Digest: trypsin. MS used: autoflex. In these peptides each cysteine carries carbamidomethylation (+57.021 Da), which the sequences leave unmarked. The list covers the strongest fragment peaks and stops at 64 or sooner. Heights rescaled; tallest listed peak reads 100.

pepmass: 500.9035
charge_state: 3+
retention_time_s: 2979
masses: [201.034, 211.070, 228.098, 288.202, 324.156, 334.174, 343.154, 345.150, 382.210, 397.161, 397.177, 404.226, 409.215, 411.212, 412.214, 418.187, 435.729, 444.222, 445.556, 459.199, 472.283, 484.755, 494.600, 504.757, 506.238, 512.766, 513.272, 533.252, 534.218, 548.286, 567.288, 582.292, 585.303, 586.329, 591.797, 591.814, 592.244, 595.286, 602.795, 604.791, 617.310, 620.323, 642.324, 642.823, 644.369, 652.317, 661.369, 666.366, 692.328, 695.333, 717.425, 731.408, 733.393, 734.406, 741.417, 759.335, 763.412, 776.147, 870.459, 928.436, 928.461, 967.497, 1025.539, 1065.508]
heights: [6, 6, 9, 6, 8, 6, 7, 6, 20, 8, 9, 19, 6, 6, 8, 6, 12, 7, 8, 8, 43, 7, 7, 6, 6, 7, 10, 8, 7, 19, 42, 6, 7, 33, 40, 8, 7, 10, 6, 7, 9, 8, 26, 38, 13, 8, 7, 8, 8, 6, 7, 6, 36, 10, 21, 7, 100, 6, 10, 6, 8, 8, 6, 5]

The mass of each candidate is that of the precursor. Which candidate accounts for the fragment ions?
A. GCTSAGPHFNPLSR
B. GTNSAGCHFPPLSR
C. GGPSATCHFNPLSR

The answer is A.

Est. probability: 99%
Interpreted peaks:
m/z 412.214: internal NPLS
m/z 435.729: y7 2+
m/z 472.283: y4
m/z 512.766: y9 2+
m/z 548.286: y10 2+
m/z 586.329: y5
m/z 591.797: y11 2+
m/z 642.324: y12 2+
m/z 642.823: y12 2+ 13C
m/z 733.393: y6
m/z 870.459: y7
m/z 967.497: y8